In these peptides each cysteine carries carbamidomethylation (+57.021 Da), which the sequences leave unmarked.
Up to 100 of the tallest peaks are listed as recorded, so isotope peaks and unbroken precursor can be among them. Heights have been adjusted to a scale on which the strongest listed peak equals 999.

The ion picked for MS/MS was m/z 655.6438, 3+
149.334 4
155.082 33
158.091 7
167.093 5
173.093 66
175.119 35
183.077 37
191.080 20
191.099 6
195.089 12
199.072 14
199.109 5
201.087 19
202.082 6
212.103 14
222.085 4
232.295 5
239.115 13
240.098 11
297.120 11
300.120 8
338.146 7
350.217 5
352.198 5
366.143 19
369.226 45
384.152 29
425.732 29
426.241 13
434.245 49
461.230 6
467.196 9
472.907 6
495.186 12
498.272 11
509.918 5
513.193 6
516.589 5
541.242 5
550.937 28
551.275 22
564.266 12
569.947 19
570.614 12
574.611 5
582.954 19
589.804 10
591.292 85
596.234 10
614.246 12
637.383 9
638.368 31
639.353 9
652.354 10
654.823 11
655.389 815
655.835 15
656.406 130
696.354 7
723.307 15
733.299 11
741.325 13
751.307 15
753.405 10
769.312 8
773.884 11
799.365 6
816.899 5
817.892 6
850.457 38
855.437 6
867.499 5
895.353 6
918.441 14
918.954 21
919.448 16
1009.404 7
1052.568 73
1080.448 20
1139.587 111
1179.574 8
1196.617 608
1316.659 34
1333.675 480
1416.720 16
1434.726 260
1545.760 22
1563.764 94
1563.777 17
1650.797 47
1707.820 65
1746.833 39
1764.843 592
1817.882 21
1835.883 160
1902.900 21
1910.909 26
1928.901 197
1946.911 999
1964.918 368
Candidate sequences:
1. EAGGSETHGSGGAPTGSRPPR	0.99
Elemental formula: C78H125N29O31 | Precursor error: -0.0 ppm | Explained intensity: 56% | Bond coverage: 14 of 20 | Protein: Formate dehydrogenase-O major subunit (fdoG, A0ABY3ZCY6) | Location: 358-378 | Neutral mass: 1963.910 Da
Explained peaks: y1-NH3 (158.091) | internal HG-CO (167.093) | a2 (173.093) | y1 (175.119) | b2-H2O (183.077) | internal HG (195.089) | internal PT (199.109) | b2 (201.087) | internal GGS (202.082) | internal TH (239.115) | b3-H2O (240.098) | b4-H2O (297.120) | y3-NH3 (352.198) | y3 (369.226) | b5-H2O (384.152) | y8-NH3++ (425.732) | y8++ (434.245) | y10++ (498.272) | b6-H2O (513.193) | y18+++ (569.947) | y13-H2O++ (589.804) | b7-H2O (614.246) | y6-NH3 (652.354) | b8-H2O (751.307) | y7-NH3 (753.405) | b8 (769.312) | y17-H2O++ (816.899) | y8-NH3 (850.457) | b10-H2O (895.353) | y20++ (918.441) | b12-H2O (1009.404) | y11 (1052.568) | b13-H2O (1080.448) | y12 (1139.587) | y13 (1196.617) | y14-NH3 (1316.659) | y14 (1333.675) | y15-H2O (1416.720) | y15 (1434.726) | y16-H2O (1545.760) | y16 (1563.764) | y17 (1650.797) | y18 (1707.820) | y19-H2O (1746.833) | y19 (1764.843) | y20-H2O (1817.882) | y20 (1835.883) | parent (1964.918)

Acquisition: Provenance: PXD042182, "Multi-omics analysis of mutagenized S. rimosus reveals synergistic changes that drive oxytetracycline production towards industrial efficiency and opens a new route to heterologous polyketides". The sample was obtained from Streptomyces rimosus subsp. rimosus. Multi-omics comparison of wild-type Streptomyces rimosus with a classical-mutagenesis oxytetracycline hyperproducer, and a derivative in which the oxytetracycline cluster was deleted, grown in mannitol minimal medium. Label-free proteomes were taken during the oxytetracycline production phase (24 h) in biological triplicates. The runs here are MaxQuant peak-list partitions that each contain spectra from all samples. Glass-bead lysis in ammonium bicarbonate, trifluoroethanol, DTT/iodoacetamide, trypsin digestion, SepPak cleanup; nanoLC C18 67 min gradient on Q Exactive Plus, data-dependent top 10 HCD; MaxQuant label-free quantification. Proteins were cut into peptides with trypsin. Processing: isotope clusters collapsed and converted to charge 1; other peaks left as measured.